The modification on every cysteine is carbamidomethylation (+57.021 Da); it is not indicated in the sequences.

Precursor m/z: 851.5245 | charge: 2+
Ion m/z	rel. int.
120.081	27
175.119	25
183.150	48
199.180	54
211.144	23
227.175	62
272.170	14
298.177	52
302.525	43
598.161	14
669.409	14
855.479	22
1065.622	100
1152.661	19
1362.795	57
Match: LLLPLSPLWGAVAVPR (possible, 50%); LLLPISPLWGAVAVPR (possible, 50%)
These differ only by I and L, which have the same mass.
Fragment assignments for the leading candidate: y1 = 175.119 | y2 = 272.170 | y7 = 669.409 | y8 = 855.479 | y10 = 1065.622 | y11 = 1152.661 | y13 = 1362.795 | b2 = 227.175 | a2 = 199.180 | internal-LP-CO = 183.150 | internal-LP = 211.144 | internal-PLS = 298.177

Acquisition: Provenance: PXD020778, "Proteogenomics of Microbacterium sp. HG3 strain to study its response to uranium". The sample was taken from Microbacterium sp. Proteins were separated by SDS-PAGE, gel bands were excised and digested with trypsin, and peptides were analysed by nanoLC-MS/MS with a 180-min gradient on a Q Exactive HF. Sample conditions: strain: HG3. Digestion was done with trypsin. Mass spectrometer used: Q Exactive HF.